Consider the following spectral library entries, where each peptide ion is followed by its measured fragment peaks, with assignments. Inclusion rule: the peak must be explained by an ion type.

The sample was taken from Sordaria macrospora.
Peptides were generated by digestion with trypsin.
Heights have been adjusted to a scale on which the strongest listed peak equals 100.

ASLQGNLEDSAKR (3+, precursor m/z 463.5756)
x=1317.675 y=4 <y12>; x=1100.526 y=100 <y10-NH3>; x=989.497 y=95 <y9>; x=972.477 y=11 <y9-NH3>; x=932.477 y=11 <y8>
x=818.436 y=39 <y7>; x=705.353 y=51 <y6>; x=687.341 y=8 <y6-H2O>; x=615.825 y=6 <y11++>; x=576.310 y=45 <y5>
x=558.299 y=4 <y5-H2O>; x=550.278 y=38 <y10-H2O++>; x=466.743 y=6 <y8++>; x=461.284 y=29 <y4>; x=374.250 y=5 <y3>
x=353.178 y=4 <y6++>; x=344.174 y=4 <y6-H2O++>; x=303.213 y=3 <y2>; x=300.128 y=3 <internal QGN>; x=288.658 y=4 <y5++>
x=285.155 y=4 <internal GNL>; x=254.150 y=14 <b3-H2O>; x=243.132 y=3 <internal LE>; x=242.149 y=13 <internal LQ>; x=231.145 y=4 <y4++>
x=225.123 y=6 <internal LE-H2O>; x=201.123 y=6 <internal SL>; x=200.139 y=3 <internal AK>; x=186.087 y=4 <internal QG>; x=183.112 y=5 <internal SL-H2O>
x=175.119 y=21 <y1>; x=173.128 y=26 <internal SL-CO>; x=172.071 y=13 <internal GN>; x=159.076 y=16 <b2>; x=141.065 y=3 <b2-H2O>
x=131.081 y=16 <a2>; x=102.055 y=7 <immonium E>
Chance of being right: 99%

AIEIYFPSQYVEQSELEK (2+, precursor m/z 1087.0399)
x=1859.903 y=2 <y15>; x=1746.801 y=6 <y14>; x=1583.756 y=34 <y13>; x=1436.689 y=100 <y12>; x=1419.676 y=7 <y12-NH3>
x=1339.623 y=5 <y11>; x=1124.544 y=13 <y9>; x=961.485 y=7 <y8>; x=862.414 y=12 <y7>; x=737.378 y=2 <b6>
x=733.373 y=7 <y6>; x=718.846 y=2 <y12++>; x=709.388 y=3 <a6>; x=704.323 y=2 <internal PSQYVE>; x=605.318 y=6 <y5>
x=590.315 y=8 <b5>; x=575.281 y=3 <internal PSQYV>; x=562.322 y=6 <a5>; x=476.211 y=3 <internal PSQY>; x=427.255 y=22 <b4>
x=406.196 y=6 <internal EIY>; x=399.258 y=5 <a4>; x=388.188 y=4 <internal EIY-H2O>; x=356.218 y=2 <internal IEI>; x=314.171 y=47 <b3>
x=313.150 y=2 <internal PSQ>; x=311.138 y=3 <internal YF>; x=295.141 y=2 <internal PSQ-H2O>; x=283.144 y=3 <internal YF-CO>; x=277.154 y=4 <internal IY>
x=249.159 y=2 <internal IY-CO>; x=243.133 y=9 <internal IE>; x=215.138 y=4 <internal IE-CO>; x=185.128 y=26 <b2>
Chance of being right: 99%

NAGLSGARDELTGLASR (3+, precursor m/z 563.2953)
x=971.455 y=3 <b10>; x=961.494 y=11 <y9>; x=954.426 y=2 <b10-NH3>; x=943.475 y=3 <y9-H2O>; x=846.462 y=13 <y8>
x=751.900 y=59 <y15++>; x=743.385 y=4 <y15-NH3++>; x=723.387 y=11 <y14++>; x=717.425 y=15 <y7>; x=666.850 y=44 <y13++>
x=658.333 y=4 <y13-NH3++>; x=657.842 y=4 <y13-H2O++>; x=623.332 y=11 <y12++>; x=604.342 y=32 <y6>; x=503.295 y=28 <y5>
x=446.271 y=5 <y4>; x=356.193 y=4 <b4>; x=333.187 y=15 <y3>; x=328.198 y=4 <a4>; x=316.161 y=6 <y3-NH3>
x=262.150 y=3 <y2>; x=245.125 y=4 <y2-NH3>; x=243.109 y=41 <b3>; x=226.082 y=9 <b3-NH3>; x=186.087 y=97 <b2>
x=175.119 y=16 <y1>; x=171.113 y=4 <internal GL>; x=169.060 y=14 <b2-NH3>; x=159.077 y=3 <internal TG>; x=158.093 y=100 <a2>
x=143.118 y=8 <internal GL-CO>; x=141.066 y=29 <internal TG-H2O>
Chance of being right: 99%